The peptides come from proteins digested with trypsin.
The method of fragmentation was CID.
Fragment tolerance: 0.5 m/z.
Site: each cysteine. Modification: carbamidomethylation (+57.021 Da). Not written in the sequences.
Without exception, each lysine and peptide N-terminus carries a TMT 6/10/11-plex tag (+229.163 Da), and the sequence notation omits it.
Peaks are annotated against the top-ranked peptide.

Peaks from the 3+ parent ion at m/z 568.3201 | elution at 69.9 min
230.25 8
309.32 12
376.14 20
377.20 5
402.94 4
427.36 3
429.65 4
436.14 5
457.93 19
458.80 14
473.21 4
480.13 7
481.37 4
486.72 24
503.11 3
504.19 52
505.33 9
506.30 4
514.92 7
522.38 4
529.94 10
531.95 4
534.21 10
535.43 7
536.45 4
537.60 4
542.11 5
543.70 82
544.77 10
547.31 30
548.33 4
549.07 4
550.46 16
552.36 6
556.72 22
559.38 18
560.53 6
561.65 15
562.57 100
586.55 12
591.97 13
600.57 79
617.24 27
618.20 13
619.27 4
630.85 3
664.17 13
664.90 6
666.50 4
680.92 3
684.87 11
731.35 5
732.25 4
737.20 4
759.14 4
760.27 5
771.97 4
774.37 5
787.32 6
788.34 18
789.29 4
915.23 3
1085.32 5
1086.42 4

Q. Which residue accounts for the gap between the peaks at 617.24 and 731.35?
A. The spacing of 114.11 matches asparagine (N), whose residue mass is 114.04.

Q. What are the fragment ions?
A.
* 376.14 = y1
* 504.19 = y2
* 617.24 = y3
* 309.32 = y3²⁺
* 731.35 = y4
* 788.34 = y5
* 680.92 = y9²⁺
* 480.13 = b2
* 787.32 = b4
* 915.23 = b5
* 486.72 = b6²⁺
* 543.70 = b7²⁺
* 600.57 = b8²⁺
* 664.17 = b9²⁺
* 562.57 = parent-H2O³⁺
* 377.20 = y1 13C
* 505.33 = y2 13C
* 618.20 = y3 13C
* 789.29 = y5 13C

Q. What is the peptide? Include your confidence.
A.
1) IHCFQGNIQK: 99%

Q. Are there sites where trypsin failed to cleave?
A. It has none.